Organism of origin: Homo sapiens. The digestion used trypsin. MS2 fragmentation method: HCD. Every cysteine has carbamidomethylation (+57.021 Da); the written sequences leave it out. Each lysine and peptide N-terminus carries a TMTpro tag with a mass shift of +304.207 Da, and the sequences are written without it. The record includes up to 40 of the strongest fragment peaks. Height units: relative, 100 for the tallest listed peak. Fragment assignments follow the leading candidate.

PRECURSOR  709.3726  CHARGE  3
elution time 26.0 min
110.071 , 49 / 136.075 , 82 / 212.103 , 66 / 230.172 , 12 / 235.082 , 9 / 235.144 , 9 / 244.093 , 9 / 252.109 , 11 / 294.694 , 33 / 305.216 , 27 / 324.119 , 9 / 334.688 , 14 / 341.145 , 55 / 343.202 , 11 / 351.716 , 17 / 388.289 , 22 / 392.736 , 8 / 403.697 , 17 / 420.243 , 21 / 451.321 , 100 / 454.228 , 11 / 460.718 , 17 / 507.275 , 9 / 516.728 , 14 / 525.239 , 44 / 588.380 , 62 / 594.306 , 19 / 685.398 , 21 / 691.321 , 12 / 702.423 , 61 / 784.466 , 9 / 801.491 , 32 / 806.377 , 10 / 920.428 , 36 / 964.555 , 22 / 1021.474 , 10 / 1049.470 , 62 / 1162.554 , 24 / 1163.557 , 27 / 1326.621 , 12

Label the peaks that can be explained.
451.321: y1, 136.075: immonium Y, 212.103: int(PN), 1049.470: b7, 588.380: y2, 702.423: y3, 341.145: int(PNE), 110.071: immonium H, 920.428: b6, 294.694: y2^2+, 801.491: y4, 1163.557: b8 M+1, 305.216: cleaved tag, 1162.554: b8, 964.555: y5, 420.243: b1, 685.398: y3-NH3, 594.306: b3, 351.716: y3^2+, 691.321: b4-H2O, 343.202: y3-NH3^2+, 252.109: int(NH), 454.228: int(PNEL), 1021.474: a7, 507.275: b2, 244.093: int(NE), 784.466: y4-NH3, 392.736: y4-NH3^2+

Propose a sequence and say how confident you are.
{"DSSDPNELYVNHK": 0.99}

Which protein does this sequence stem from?
DNA-directed RNA polymerases I and III subunit RPAC1 (POLR1C, O15160), residues 155 to 167.

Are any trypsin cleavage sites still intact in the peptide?
No missed sites.